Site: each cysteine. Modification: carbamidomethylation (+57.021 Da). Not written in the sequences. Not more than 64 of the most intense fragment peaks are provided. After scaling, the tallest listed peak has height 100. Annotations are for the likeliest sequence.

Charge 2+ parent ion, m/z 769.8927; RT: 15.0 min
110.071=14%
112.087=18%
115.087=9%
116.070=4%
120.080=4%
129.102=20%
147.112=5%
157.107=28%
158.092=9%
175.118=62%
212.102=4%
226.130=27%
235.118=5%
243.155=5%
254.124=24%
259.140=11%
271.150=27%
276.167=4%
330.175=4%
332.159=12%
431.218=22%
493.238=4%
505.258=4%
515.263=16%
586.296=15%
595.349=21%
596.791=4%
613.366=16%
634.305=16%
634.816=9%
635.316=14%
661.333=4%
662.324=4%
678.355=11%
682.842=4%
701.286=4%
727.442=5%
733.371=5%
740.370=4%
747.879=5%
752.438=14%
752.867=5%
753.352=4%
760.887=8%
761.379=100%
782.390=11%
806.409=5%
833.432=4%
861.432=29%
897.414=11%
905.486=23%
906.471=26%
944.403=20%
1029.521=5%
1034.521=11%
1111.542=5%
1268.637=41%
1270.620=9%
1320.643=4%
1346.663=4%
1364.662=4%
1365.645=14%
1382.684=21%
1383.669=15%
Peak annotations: [(110.071, "immonium H"), (112.087, "immonium R-NH3"), (157.107, "y1-H2O"), (158.092, "y1-NH3"), (175.118, "y1"), (212.102, "internal-NP"), (235.118, "internal-PH"), (243.155, "a2"), (254.124, "b2-NH3"), (259.140, "y2-NH3"), (271.150, "b2"), (276.167, "y2"), (330.175, "y3-NH3"), (332.159, "internal-PAY"), (431.218, "b7++"), (493.238, "y4-NH3"), (505.258, "b4"), (515.263, "b9++"), (586.296, "y10++"), (596.791, "b10++"), (634.305, "b5"), (634.816, "y11++"), (635.316, "y11++ iso1"), (661.333, "y6-NH3"), (678.355, "y6"), (682.842, "b12++"), (733.371, "b6"), (760.887, "p-H2O++"), (761.379, "p-NH3++"), (806.409, "y7"), (833.432, "a7"), (861.432, "b7"), (905.486, "y8"), (1029.521, "b9"), (1034.521, "y9"), (1268.637, "y11"), (1346.663, "b12-H2O"), (1364.662, "b12"), (1365.645, "y12-NH3"), (1382.684, "y12")]
Potential peptides:
1. RNPHEVQPAYATR (99%)
PTMs: none
Calculated mass: 1537.7750 Da
Intensity explained: 71%
Bonds covered: 11 of 12
From protein: Egl nine homolog 1 (EGLN1, Q9GZT9)
Location: 371-383
Species: Homo sapiens
Neutral mass: 1537.771 Da

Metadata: The sample material stems from Homo sapiens. Sample conditions: run type: fraction series; strain: MHCC97H; material: cells; health: hepatocellular carcinoma; method: Q Exactive, data-dependent LC-MS/MS. Dissociation method: HCD.